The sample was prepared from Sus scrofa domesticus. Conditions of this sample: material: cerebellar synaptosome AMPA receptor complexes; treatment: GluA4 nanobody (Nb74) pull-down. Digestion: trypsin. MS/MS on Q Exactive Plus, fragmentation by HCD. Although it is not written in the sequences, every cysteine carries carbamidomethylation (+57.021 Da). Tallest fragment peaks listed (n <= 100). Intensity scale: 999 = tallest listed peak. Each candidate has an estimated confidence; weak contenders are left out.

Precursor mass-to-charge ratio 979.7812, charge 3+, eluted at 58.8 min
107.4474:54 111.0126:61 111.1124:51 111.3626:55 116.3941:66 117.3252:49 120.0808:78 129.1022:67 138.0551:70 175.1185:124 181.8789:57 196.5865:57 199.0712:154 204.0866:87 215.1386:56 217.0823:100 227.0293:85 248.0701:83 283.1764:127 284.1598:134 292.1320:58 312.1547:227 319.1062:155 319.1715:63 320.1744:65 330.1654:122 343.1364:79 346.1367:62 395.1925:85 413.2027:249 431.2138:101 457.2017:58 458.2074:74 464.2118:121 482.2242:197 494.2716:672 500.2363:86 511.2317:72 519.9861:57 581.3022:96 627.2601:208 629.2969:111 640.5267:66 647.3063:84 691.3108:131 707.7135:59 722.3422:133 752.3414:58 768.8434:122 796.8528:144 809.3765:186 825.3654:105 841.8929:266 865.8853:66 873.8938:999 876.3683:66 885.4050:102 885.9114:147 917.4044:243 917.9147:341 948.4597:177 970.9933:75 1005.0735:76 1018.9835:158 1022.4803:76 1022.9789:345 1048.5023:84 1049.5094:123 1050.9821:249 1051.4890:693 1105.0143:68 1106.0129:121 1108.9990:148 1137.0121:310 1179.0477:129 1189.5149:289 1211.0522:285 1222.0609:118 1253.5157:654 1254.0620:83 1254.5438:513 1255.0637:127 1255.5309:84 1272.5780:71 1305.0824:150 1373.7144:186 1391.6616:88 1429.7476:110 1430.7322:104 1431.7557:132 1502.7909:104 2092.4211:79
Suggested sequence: ESLTSFGN(deam)GPLSPGGPGKPGGGGGGSGSSSM(ox)SR
Conf.: likely, 80%
Other possibilities: ESLTSFGN(deam)GPLSPGGPGKP(ox)GGGGGGSGSSSMSR [long shot, 10%]
The fragments leave the site open.
Observed mass: 2936.322 Da
Peak labels under the best match:
* 873.8938 = y_21++
* 494.2716 = internal-PGGPGK
* 1253.5157 = y_15
* 1137.0121 = y_27++
* 1189.5149 = y_15-CH4SO
* 841.8929 = y_21-CH4SO++
* 413.2027 = b_4-H2O
* 1050.9821 = y_25++
* 917.4044 = y_22++
* 312.1547 = b_3-H2O
* 627.2601 = y_15++
* 948.4597 = b_21++
* 1018.9835 = y_25-CH4SO++
* 199.0712 = b_2-H2O
* 885.9114 = y_22-CH4SO++ iso1
* 796.8528 = y_19++
* 722.3422 = b_7
* 691.3108 = y_16++
* 283.1764 = internal-PGK
* 175.1185 = y_1
* 330.1654 = b_3
* 1106.0129 = b_26++
* 1222.0609 = y_29-CH4SO++
* 825.3654 = y_20++
* 885.4050 = y_22-CH4SO++
* 431.2138 = b_4
* 217.0823 = b_2
* 500.2363 = b_5-H2O
* 647.3063 = b_6-H2O
* 1254.0620 = y_29++
* 120.0808 = F immonium
* 1022.4803 = y_24++
* 1105.0143 = y_27-CH4SO++
* 876.3683 = b_9-H2O
* 292.1320 = y_5++
* 196.5865 = y_3-NH3++